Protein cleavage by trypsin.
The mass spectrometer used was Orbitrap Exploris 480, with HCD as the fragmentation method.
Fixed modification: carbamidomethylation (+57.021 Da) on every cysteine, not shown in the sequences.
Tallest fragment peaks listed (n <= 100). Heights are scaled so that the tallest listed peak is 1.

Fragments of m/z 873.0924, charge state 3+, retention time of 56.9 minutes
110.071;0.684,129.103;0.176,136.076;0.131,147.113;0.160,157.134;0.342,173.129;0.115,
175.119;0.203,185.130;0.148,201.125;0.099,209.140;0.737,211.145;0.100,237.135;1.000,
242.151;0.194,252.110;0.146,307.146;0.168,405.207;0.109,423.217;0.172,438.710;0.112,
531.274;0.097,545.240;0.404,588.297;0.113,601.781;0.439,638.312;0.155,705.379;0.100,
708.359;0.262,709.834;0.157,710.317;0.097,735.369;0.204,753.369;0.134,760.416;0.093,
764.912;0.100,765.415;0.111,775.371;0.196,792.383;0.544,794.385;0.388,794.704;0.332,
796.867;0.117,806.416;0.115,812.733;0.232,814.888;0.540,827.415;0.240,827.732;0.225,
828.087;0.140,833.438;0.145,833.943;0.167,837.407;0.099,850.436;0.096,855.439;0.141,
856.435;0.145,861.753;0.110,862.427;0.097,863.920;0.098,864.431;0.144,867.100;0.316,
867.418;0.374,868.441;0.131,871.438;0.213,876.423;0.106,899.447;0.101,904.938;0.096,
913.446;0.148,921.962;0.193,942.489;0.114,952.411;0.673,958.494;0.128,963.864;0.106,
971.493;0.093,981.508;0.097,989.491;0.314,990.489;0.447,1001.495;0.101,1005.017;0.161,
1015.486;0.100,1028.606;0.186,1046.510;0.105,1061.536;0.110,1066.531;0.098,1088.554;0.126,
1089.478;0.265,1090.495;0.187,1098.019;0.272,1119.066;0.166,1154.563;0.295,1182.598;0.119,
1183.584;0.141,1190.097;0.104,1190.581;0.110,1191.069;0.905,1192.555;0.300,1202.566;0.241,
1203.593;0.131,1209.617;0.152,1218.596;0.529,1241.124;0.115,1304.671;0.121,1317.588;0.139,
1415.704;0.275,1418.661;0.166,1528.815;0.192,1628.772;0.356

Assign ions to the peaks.
b2: 237.135
y21^2: 1191.069
a2: 209.140
imm. H: 110.071
y9: 952.411
y8: 792.383
y15^2: 814.888
y18^2: 990.489
y11^2: 601.781
y10^2: 545.240
y21^3: 794.385
precursor-NH3^3: 867.418
y15: 1628.772
precursor-H2O^3: 867.100
b8: 989.491
b12: 1415.704
y20^2: 1098.019
y10: 1089.478
b12^2: 708.359
y11: 1202.566
y16^2: 871.438
y7: 735.369
y1: 175.119
b6: 775.371
y17^2: 921.962
b13: 1528.815
b3: 423.217
b14^2 M+1: 833.943
b5: 638.312
b15^2: 913.446
b14^2: 833.438
y12: 1317.588
b10-NH3: 1182.598
y6: 588.297
b7^2: 438.710
b13^2 M+1: 765.415
b3-H2O: 405.207
b7: 876.423
LP internal: 211.145
b13^2: 764.912
b17^2: 1015.486
y5: 531.274
y16-H2O^2: 862.427
b15-NH3^2: 904.938
b8-H2O: 971.493

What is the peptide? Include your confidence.
HVWSQHTLPITDLHCGFGGPMAR
P(correct): 99%